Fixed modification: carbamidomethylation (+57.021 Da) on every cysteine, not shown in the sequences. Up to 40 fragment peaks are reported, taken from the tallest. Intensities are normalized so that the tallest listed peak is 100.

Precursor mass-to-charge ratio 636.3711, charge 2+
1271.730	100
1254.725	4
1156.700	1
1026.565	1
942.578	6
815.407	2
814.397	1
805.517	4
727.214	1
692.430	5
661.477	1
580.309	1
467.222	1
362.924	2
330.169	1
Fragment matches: 330.169 b2, 467.222 b3, 580.309 b4, 692.430 y6, 805.517 y7, 814.397 b6, 942.578 y8, 1026.565 b8, 1156.700 y9, 1271.730 prec
Suggested sequence: DK(hib)HLFSVLVK, 90%
PTMs: hydroxyisobutyrylation on K2; Calculated mass: 1270.7285 Da; Precursor mass error: -0.7 ppm; Explained intensity: 93%; Backbone bonds with an ion: 6 of 9; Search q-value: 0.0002; Protein's organism: Mus musculus

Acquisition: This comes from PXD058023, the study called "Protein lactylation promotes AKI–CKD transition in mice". Material from Mus musculus was analysed. Experimental condition: material: kidney. The proteins had been digested by trypsin. Source instrument: timsTOF Pro. The software merged each recognised isotope cluster into one peak at charge 1.